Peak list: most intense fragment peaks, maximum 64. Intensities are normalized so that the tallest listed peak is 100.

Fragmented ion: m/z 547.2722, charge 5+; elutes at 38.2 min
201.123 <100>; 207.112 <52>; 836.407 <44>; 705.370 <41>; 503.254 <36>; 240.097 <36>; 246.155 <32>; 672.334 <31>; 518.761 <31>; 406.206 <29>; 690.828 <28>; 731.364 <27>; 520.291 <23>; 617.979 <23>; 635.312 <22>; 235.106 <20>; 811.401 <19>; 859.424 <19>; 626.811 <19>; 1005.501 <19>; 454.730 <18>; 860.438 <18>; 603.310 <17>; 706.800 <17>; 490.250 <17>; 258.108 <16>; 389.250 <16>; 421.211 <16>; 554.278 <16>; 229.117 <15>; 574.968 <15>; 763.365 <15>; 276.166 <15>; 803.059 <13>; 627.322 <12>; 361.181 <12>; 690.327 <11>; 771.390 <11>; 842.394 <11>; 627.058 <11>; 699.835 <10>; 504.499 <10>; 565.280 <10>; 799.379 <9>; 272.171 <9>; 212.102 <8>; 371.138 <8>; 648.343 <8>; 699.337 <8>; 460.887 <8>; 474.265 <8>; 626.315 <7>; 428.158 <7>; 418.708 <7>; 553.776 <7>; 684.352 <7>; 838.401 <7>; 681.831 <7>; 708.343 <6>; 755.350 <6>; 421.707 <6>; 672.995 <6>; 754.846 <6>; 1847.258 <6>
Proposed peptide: DLPSGRPGTTGPAGAQYTPHSHQFPR (firm)
Modifications: none | Elemental formula: C119H178N38O37 | Precursor error: +1.1 ppm | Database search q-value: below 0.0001 | Protein match: Regulatory-associated protein of mTOR (RPTOR, Q8N122) | Residues whose order the peaks leave open: D1-L2, S4-R6, P7-T9, T10-G11, P12-A13, G14-A15, H22-F24, P25-R26
Matched peaks: 201.123 -> a(2), 705.370 -> b(7)-H2O, 503.254 -> y(8)(2+), 690.828 -> y(11)-NH3(2+), 617.979 -> y(17)(3+), 635.312 -> y(10)(2+), 1005.501 -> y(8), 454.730 -> y(7)(2+), 229.117 -> b(2), 763.365 -> y(13)(2+), 803.059 -> y(23)(3+), 690.327 -> y(11)-H2O(2+), 771.390 -> y(6), 699.835 -> y(11)(2+) iso1, 565.280 -> y(15)(3+), 272.171 -> y(2), 699.337 -> y(11)(2+), 626.315 -> b(6), 553.776 -> y(9)(2+), 684.352 -> y(5), 838.401 -> y(15)-H2O(2+), 755.350 -> y(13)-NH3(2+) iso1, 754.846 -> y(13)-NH3(2+)

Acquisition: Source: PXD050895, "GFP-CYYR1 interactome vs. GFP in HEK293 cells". The sample was taken from Homo sapiens. Sample conditions: strain: HEK293; material: cell lysate; extract: GFP-Trap affinity pull-down. Proteolysis was carried out with trypsin. Which instrument and fragmentation? Q Exactive HF-X and HCD.